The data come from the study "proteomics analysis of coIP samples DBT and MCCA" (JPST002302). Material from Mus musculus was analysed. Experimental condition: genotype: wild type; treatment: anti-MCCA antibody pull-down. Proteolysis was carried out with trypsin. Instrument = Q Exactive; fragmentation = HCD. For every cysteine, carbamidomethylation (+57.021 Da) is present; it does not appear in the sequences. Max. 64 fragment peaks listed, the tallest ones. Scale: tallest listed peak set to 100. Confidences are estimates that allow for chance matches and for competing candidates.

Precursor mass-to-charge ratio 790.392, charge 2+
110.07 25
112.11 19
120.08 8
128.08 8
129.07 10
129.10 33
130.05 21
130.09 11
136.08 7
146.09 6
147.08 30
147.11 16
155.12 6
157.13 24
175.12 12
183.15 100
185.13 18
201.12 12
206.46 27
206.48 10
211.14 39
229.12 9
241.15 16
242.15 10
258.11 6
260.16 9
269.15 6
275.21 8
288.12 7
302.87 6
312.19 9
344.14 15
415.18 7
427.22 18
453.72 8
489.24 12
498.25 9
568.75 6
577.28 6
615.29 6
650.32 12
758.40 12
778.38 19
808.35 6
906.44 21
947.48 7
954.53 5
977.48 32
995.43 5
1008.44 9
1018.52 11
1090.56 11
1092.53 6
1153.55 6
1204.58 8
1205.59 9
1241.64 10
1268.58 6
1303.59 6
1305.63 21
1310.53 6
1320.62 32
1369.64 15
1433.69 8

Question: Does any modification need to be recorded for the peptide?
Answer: No, none to report.

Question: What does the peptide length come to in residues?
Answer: It contains 14 residues.

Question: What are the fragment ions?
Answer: b12 1320.62, b9 977.48, y1 147.08, immonium H 110.07, a2 157.13, b8 906.44, y1-NH3 130.05, b7 778.38, b2 185.13, int(LDD) 344.14, b6 650.32, b9^2+ 489.24, b10 1090.56, y1-H2O 129.07, y2-H2O 242.15, b11 1205.59, y2 260.16, b13 1433.69, b8^2+ 453.72, int(ALDD) 415.18, b12-NH3 1303.59

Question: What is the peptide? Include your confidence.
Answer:
* ALQEAHQQALDDLQ (confidence 99%)